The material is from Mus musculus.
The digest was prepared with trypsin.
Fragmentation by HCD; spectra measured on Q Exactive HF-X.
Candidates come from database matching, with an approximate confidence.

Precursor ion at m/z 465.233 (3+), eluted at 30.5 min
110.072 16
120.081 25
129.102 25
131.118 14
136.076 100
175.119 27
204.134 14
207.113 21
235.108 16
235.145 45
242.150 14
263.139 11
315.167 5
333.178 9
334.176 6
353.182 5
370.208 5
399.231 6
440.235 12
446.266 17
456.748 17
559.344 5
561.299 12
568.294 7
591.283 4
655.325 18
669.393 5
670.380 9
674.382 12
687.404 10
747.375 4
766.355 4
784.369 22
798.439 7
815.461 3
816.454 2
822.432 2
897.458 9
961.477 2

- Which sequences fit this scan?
  YVAYIESQGAHR
Confidence: confident

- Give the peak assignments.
  136.076 imm Y
235.145 a2
175.119 y1
784.369 y7
207.113 int(AY-CO)
655.325 y6
110.072 imm H
235.108 int(AY)
440.235 y4
263.139 b2
897.458 y8
568.294 y5
334.176 b3
766.355 y7-H2O
Probably co-isolated: IQQIIEGK [z=2] - y2 204.134, b2 242.150, y3 333.178, b3 370.208, y5 559.344, y6 687.404, y7 815.461